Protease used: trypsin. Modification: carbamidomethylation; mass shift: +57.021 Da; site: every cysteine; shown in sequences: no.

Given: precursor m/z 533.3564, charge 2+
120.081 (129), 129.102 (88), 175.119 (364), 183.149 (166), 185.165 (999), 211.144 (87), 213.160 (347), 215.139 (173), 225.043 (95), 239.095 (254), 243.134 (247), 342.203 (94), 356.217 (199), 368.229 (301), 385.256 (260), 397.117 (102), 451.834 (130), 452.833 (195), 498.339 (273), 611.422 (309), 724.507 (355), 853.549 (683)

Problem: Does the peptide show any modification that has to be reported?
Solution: The answer is no.

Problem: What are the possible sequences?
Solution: VIELLLPIR (99%)

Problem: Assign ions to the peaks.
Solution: 175.12 y1; 385.26 y3; 498.34 y4; 611.42 y5; 724.51 y6; 853.55 y7; 213.16 b2; 342.20 b3; 368.23 y3-NH3; 185.17 a2; 183.15 int LP-CO; 211.14 int LP; 215.14 int IE-CO; 243.13 int IE; 356.22 int IEL

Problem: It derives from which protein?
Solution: Tetratricopeptide repeat protein 38 (Ttc38, D4ACL2), residues 437 to 445 (not unique: other genes encoding it, 1).

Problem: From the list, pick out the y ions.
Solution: y1, y3, y4, y5, y6 and y7.

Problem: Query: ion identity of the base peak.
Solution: You are looking at a2 at m/z 185.165, which corresponds to the first 2 residues (VI), charge 1+, minus CO.